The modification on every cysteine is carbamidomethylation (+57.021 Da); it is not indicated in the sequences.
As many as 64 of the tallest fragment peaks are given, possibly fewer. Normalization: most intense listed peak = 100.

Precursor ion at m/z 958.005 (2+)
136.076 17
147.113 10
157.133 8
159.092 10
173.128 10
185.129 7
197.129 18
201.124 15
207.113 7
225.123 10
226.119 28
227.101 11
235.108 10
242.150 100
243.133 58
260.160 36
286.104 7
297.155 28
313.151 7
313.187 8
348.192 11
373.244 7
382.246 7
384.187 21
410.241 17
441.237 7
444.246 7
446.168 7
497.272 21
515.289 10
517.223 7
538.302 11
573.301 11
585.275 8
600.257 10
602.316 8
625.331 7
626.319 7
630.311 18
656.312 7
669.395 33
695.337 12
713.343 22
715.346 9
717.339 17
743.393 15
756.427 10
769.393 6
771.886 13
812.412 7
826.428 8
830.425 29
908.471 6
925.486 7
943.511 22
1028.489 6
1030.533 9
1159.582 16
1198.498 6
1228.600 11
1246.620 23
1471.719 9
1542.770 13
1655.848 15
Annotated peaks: 260.16 (y2); 373.24 (y3); 669.40 (y6); 756.43 (y7); 201.12 (b2); 444.25 (b4); 515.29 (b5); 602.32 (b6); 717.34 (b7); 830.43 (b8); 943.51 (b9); 1030.53 (b10); 1159.58 (b11); 1246.62 (b12); 1471.72 (b14); 1542.77 (b15); 771.89 (b15^2); 1655.85 (b16); 242.15 (y2-H2O); 243.13 (y2-NH3); 497.27 (b5-H2O); 812.41 (b8-H2O); 1228.60 (b12-H2O); 173.13 (a2); 157.13 (internal-AI-CO); 185.13 (internal-AI); 226.12 (internal-PQ); 297.16 (internal-PQA); 313.15 (internal-SPQ); 313.19 (internal-QAI); 384.19 (internal-SPQA); 410.24 (internal-PQAI); 538.30 (internal-PQAIQ)
Likeliest peptide: SLKDASDILSESPQAIQL 99%
Mods: none
Formula: C82H139N21O31
Calculated mass: 1913.9946 Da
Intensity explained: 68%
Backbone bonds with an ion: 13 of 17
Protein: Band 7 domain-containing protein (NEMVEDRAFT_v1g98301, A7RZ13)
Location: 159-176
Organism: Nematostella vectensis
Neutral mass: 1913.995 Da

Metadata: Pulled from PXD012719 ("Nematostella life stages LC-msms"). The sample was prepared from Nematostella vectensis. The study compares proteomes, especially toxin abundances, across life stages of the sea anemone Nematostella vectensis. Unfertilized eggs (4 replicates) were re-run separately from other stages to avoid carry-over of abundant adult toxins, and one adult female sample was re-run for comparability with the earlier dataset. Proteins were subjected to digestion with trypsin. Peptides were fragmented with HCD and the spectra were recorded on Q Exactive.